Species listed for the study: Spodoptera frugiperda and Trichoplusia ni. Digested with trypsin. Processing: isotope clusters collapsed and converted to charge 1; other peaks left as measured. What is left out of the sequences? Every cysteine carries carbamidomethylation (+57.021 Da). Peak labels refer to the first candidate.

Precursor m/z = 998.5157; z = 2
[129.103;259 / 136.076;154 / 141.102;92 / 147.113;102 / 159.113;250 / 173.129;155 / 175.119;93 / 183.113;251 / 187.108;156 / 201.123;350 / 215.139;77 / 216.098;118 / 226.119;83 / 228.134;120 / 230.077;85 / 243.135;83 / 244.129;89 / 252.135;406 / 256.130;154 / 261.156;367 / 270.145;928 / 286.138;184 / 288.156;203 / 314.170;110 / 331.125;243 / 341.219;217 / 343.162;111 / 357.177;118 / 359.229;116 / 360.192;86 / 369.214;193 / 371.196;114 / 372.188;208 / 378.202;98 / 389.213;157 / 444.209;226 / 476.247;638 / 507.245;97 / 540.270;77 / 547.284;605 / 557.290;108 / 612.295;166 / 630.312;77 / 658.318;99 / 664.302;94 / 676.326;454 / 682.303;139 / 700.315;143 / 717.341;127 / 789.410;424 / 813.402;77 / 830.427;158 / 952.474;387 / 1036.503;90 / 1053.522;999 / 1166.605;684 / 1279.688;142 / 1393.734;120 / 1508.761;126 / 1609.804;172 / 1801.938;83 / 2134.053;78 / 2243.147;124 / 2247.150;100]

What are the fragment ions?
1053.522 y9
270.145 b3-H2O
1166.605 y10
476.247 y4
547.284 y5
676.326 y6
789.410 y7
952.474 y8
261.156 y2
201.123 b2
129.103 y1-H2O
183.113 b2-H2O
159.113 int SV-CO
331.125 int TDN
444.209 int TDNL
341.219 int NLI
372.188 y3-NH3
288.156 b3
369.214 b4-H2O
1609.804 y14
830.427 b8
389.213 y3
187.108 int SV
173.129 a2
136.076 imm Y
700.315 b7-NH3
1279.688 y11
717.341 b7
1508.761 y13
1393.734 y12
228.134 int NL
216.098 int SQ
343.162 int DNL
314.170 int LEA
147.113 y1
658.318 y6-H2O
378.202 int ITY
507.245 int TYLE
1036.503 y9-NH3
244.129 y2-NH3
360.192 int ITY-H2O
230.077 int DN
243.135 int LE
813.402 b8-NH3
215.139 int IT

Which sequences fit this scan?
LSSVTDNLITYLEASQNK (confidence 99%)

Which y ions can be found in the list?
y1, y2, y3, y4, y5, y6, y7, y8, y9, y10, y11, y12, y13 and y14.

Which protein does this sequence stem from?
Fanconi anemia group I protein homolog isoform X1 (LOC118264521, A0A9R0F3L4, Spodoptera frugiperda), residues 1247 to 1264; it is shared, with other genes numbering 2.

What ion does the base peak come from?
What appears at m/z 1053.522 is y9, namely the last 9 residues (TYLEASQNK), charge 1+.